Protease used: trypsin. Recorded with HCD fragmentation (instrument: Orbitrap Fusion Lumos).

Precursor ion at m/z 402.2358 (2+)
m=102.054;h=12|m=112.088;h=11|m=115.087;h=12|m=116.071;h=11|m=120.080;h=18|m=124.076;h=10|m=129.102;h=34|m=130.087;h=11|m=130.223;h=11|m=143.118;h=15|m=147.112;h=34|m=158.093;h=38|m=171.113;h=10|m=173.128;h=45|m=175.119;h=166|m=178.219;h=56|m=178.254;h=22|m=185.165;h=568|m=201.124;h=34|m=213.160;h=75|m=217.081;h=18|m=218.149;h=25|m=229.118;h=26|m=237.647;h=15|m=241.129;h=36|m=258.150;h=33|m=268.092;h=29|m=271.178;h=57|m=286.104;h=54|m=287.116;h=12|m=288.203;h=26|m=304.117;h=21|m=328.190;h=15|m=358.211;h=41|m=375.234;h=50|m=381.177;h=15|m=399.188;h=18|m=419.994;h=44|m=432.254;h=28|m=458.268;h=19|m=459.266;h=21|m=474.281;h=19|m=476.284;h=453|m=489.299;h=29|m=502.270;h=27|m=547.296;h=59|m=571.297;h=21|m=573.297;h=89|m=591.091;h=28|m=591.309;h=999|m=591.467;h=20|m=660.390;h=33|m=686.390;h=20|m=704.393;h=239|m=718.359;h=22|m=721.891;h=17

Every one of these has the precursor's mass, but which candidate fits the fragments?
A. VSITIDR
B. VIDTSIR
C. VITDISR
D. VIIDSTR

Option B. Count the b and y ions that match: 2 for A, 8 for B, 5 for C and 4 for D.

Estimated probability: 0.99
Ions assigned: 591.309 -> y5, 185.165 -> a2, 476.284 -> y4, 704.393 -> y6, 175.119 -> y1, 573.297 -> y5-18, 213.160 -> b2, 271.178 -> y2-17, 286.104 -> int DTS-18, 375.234 -> y3, 173.128 -> int SI-28, 358.211 -> y3-17, 158.093 -> y1-17, 201.124 -> int SI, 288.203 -> y2, 229.118 -> int ID, 304.117 -> int DTS, 686.390 -> y6-18, 458.268 -> y4-18, 217.081 -> int DT, 328.190 -> b3, 112.088 -> imm(R-17)